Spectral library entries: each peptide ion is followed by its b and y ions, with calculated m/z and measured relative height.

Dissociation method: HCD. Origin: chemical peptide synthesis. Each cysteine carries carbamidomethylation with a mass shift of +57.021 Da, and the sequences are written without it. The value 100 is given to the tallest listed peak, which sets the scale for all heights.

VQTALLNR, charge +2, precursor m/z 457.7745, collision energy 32
<peaks>
175.119|14 = y1,
228.134|20 = b2,
289.162|7 = y2,
329.182|3 = b3,
402.246|17 = y3,
515.330|16 = y4,
586.367|23 = y5,
687.415|100 = y6,
815.473|7 = y7
</peaks>

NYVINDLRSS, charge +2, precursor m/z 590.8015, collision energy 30
<peaks>
193.082|2 = y2,
278.114|57 = b2,
349.183|7 = y3,
377.182|52 = b3,
462.267|29 = y4,
490.266|2 = b4,
533.780|5 = y9++,
577.294|10 = y5,
691.337|52 = y6,
804.421|100 = y7,
903.489|84 = y8
</peaks>

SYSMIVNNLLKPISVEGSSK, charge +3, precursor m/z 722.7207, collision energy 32
<peaks>
147.113|8 = y1,
234.145|9 = y2,
251.103|48 = b2,
321.177|5 = y3,
338.135|34 = b3,
378.198|19 = y4,
452.243|3 = y9++,
469.175|3 = b4,
507.241|18 = y5,
516.290|6 = y10++,
582.259|3 = b5,
606.309|5 = y6,
686.396|7 = y13++,
693.341|16 = y7,
743.417|21 = y14++,
792.951|46 = y15++,
806.425|3 = y8,
849.493|39 = y16++,
903.478|100 = y9,
915.014|18 = y17++,
958.530|59 = y18++,
1022.498|1 = b9,
1031.573|29 = y10,
1144.657|23 = y11,
1257.741|7 = y12,
1371.784|6 = y13,
1485.827|7 = y14,
1584.896|2 = y15
</peaks>

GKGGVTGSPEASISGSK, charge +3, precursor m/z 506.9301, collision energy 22
<peaks>
186.124|2 = b2,
289.661|2 = y6++,
291.166|3 = y3,
300.167|3 = b4,
322.672|7 = b8++,
325.179|5 = y7++,
371.198|4 = b9++,
378.198|9 = y4,
399.235|4 = b5,
435.719|9 = b10++,
438.227|100 = y9++,
471.238|9 = b11++,
481.743|5 = y10++,
491.282|8 = y5,
500.283|4 = b6,
514.754|3 = b12++,
557.304|7 = b7,
560.778|1 = y12++,
571.296|2 = b13++,
578.314|21 = y6,
644.336|45 = b8,
649.352|27 = y7,
667.333|2 = y15++,
778.394|9 = y8,
870.432|6 = b10,
875.447|16 = y9,
941.469|1 = b11
</peaks>

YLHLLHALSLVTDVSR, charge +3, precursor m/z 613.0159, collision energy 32
<peaks>
175.119|8 = y1,
262.151|5 = y2,
277.155|8 = b2,
289.151|2 = y5++,
338.685|2 = y6++,
361.219|39 = y3,
389.224|59 = b6++,
414.214|20 = b3,
424.742|67 = b7++,
476.246|24 = y4,
481.285|22 = b8++,
524.801|37 = b9++,
527.298|9 = b4,
577.294|100 = y5,
581.343|7 = b10++,
599.333|8 = y11++,
630.877|2 = b11++,
640.382|10 = b5,
655.875|3 = y12++,
676.362|67 = y6,
712.417|5 = y13++,
777.441|9 = b6,
780.946|18 = y14++,
789.446|25 = y7,
837.489|2 = y15++,
848.478|12 = b7,
876.479|61 = y8,
961.562|4 = b8,
989.563|20 = y9,
1048.594|5 = b9,
1060.600|10 = y10,
1161.678|2 = b10,
1197.659|4 = y11,
1310.743|3 = y12
</peaks>